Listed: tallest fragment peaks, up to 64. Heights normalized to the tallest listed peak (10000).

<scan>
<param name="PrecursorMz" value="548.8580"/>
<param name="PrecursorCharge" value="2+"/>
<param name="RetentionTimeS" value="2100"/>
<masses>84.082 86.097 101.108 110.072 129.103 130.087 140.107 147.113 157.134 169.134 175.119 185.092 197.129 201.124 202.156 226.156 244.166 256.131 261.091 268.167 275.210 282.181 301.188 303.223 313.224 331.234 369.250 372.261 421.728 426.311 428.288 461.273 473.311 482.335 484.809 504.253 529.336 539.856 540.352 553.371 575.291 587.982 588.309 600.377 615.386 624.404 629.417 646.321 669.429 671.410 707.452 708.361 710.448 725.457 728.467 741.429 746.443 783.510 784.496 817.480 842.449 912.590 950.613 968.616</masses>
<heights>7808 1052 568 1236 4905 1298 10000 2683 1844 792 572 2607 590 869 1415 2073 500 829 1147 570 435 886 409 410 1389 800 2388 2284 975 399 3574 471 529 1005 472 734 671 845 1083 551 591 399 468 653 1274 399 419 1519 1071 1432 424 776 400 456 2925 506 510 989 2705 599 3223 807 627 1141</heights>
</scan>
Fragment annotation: 147.113 (y1 +K), 671.410 (y6), 784.496 (y7 +I), 912.590 (y8 +K), 313.224 (b2 +K(prop)K), 426.311 (b3 +I), 950.613 (b8), 129.103 (y1-H2O), 130.087 (y1-NH3), 157.134 (a1), 539.856 (precursor-H2O(2+)), 540.352 (precursor-NH3(2+)), 84.082 (immonium K-NH3), 86.097 (immonium L/I), 101.108 (immonium K)
Putative peptide: K(prop)KIGKPEIK, probability 0.55 or KK(prop)IGKPEIK, probability 0.35
The doubt is over which residue is modified.

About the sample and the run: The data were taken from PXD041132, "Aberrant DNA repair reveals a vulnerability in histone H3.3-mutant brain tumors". Taxon: Homo sapiens. Experimental condition: strain: U2OS; material: cells (histone gel bands from total extract). The sample was digested using trypsin. Spectra were acquired by HCD fragmentation; the instrument was Q Exactive HF.